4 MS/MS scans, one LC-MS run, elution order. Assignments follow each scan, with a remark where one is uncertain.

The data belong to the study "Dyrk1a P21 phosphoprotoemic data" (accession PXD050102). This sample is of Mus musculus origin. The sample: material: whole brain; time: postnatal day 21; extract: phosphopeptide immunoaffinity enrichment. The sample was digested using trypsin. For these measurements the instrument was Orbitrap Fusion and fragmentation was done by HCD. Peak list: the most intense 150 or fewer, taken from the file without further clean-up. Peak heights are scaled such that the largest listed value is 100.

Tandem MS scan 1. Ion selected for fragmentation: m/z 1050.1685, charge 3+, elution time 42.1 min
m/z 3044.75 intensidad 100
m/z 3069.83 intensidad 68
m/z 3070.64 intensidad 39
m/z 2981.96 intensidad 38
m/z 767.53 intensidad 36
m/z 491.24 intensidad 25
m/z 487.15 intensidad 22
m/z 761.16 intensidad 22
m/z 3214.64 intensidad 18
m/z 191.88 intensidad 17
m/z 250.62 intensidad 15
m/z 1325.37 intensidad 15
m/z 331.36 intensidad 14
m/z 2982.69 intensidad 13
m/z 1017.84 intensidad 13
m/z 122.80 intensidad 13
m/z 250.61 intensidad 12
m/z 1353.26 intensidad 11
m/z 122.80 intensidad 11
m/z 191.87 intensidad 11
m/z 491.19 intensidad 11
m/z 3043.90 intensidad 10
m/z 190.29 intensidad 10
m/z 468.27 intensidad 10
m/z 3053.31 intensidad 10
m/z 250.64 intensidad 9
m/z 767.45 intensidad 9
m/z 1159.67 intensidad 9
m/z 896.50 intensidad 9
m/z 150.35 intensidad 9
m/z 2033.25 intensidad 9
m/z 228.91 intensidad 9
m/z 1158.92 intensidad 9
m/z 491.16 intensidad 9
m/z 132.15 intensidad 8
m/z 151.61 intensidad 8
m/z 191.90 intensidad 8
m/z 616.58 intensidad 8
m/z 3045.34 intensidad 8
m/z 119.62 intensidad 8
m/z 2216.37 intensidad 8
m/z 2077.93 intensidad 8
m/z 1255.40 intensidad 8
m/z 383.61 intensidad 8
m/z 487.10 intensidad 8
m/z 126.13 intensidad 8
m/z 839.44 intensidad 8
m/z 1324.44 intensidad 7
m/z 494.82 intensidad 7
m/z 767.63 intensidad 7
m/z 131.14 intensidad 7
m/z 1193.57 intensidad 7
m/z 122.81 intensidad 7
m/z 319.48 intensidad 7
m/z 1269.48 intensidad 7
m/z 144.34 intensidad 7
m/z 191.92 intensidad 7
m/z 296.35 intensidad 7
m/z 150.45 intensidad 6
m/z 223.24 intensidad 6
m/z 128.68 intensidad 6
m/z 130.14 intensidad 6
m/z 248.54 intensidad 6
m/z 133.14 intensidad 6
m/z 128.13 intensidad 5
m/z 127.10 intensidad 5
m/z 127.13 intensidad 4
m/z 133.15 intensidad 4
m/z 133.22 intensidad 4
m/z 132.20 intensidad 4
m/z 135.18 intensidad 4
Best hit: none found

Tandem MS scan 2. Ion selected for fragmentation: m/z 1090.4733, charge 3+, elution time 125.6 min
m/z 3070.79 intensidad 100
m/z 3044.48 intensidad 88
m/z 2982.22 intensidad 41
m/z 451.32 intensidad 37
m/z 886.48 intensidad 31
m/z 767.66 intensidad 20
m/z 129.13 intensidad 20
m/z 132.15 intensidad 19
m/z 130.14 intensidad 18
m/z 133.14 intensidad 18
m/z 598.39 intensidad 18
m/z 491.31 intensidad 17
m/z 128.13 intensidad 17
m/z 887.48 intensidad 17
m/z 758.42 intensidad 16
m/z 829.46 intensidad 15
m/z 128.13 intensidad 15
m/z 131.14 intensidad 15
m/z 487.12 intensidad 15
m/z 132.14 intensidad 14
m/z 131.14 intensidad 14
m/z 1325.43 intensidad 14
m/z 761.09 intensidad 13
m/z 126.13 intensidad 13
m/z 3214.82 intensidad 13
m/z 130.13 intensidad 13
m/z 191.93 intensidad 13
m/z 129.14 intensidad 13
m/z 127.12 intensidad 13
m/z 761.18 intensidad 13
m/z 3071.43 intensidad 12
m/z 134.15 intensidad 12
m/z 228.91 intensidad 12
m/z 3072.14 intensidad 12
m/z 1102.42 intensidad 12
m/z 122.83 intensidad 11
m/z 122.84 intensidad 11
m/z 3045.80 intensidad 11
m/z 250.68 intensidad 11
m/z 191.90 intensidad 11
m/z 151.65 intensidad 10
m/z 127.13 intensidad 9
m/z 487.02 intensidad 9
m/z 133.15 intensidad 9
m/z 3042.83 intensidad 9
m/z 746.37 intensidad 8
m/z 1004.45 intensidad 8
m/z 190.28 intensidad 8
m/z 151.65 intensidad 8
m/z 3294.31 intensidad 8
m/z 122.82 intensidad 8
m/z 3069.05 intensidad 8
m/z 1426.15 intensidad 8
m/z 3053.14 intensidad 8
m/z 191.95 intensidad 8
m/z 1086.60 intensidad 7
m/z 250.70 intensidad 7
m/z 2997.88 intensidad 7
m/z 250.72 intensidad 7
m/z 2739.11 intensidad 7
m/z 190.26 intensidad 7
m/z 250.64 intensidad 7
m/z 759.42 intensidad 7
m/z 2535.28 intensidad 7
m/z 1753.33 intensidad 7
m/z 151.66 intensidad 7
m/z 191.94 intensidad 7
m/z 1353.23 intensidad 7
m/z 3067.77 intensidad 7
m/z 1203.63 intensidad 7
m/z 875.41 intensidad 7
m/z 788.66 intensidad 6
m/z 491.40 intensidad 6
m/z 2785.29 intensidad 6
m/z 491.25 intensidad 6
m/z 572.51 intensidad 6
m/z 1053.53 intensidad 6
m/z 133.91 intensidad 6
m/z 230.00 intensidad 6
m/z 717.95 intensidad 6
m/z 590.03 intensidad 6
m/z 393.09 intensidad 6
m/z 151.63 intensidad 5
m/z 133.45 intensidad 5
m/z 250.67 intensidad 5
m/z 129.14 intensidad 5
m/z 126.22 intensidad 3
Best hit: [TMTpro]-NES[Phospho]EEEENAS[Phospho]LDEQDSLGAC[Carbamidomethyl]FK[TMTpro] (probable, 90%)
Modifications: a TMTpro tag on the N-terminus, phosphorylation on S3, phosphorylation on S10, carbamidomethylation on C20 and a TMTpro tag on K22 | Formula: C116[13C]14H205N29[15N]4O58P2S | Matched intensity: 37% | Backbone bonds with an ion: 7 of 21 | From protein: Histone lysine demethylase PHF8 (Phf8, Q80TJ7) | Position in protein: 788-809 | Protein's organism: Mus musculus
Ion assignments:
y1	451.32
y5	886.48
tag reporter	129.13
tag reporter	132.15
tag reporter	130.14
tag reporter	133.14
y2	598.39
tag reporter	128.13
y5 iso1	887.48
y3	758.42
y4	829.46
tag reporter	128.13
tag reporter	131.14
tag reporter	132.14
tag reporter	131.14
tag reporter	126.13
tag reporter	130.13
tag reporter	129.14
tag reporter	127.12
tag reporter	134.15
b6	1102.42
tag reporter	127.13
tag reporter	133.15
b4-H3PO4	746.37
b6-H3PO4	1004.45
y7	1086.60
y3 iso1	759.42
b5-H3PO4	875.41
tag reporter	129.14

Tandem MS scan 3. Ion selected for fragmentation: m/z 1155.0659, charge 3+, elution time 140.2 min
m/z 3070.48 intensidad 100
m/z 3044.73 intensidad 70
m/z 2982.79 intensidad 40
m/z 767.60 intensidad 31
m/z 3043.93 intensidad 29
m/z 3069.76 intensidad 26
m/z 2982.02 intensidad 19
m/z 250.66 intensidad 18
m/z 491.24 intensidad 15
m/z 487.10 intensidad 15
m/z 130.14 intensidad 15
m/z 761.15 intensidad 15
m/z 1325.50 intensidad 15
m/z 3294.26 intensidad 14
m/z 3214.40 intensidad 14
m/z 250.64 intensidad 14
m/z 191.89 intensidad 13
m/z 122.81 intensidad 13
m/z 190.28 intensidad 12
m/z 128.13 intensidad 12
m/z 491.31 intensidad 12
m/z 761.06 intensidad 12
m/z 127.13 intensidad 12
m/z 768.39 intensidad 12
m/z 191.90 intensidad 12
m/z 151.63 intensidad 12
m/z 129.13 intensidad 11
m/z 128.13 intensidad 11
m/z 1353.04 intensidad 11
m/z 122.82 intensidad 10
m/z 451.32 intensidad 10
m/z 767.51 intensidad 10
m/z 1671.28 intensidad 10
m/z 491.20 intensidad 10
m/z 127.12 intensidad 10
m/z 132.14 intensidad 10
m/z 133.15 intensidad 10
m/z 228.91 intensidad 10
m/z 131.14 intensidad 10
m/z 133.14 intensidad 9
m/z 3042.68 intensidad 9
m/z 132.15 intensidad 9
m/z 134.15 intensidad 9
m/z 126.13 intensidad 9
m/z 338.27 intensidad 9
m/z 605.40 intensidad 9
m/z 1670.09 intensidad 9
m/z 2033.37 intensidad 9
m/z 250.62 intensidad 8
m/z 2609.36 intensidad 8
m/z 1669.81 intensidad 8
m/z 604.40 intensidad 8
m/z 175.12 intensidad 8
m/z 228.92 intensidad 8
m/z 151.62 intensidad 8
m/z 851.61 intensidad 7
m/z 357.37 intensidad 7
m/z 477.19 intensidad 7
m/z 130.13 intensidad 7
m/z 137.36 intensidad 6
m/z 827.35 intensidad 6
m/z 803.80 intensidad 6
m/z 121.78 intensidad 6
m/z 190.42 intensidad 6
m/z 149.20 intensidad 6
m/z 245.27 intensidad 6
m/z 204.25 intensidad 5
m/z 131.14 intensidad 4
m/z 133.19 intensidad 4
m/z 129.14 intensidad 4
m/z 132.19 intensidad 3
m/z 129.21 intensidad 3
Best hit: none found

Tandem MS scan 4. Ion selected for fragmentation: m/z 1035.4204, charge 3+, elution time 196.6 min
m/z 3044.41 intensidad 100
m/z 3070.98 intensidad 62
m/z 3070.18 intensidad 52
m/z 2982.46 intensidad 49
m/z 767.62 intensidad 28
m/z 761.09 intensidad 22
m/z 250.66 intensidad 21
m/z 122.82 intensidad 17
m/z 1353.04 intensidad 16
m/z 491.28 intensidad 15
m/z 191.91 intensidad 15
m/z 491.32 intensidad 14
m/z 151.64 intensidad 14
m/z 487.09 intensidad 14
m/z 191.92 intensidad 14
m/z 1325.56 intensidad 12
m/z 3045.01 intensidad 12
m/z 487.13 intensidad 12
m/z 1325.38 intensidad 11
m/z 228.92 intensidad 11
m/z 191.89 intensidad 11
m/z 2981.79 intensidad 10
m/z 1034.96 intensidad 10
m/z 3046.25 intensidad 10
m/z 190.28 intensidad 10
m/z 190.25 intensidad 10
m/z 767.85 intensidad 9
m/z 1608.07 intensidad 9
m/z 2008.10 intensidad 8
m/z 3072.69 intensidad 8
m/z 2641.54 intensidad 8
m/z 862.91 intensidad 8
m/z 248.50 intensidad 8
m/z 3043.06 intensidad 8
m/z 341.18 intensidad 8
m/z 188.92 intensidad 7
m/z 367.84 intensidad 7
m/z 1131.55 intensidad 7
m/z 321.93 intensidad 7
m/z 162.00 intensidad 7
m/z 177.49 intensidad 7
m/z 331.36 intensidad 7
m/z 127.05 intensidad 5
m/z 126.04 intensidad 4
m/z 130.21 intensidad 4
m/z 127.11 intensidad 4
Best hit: unidentified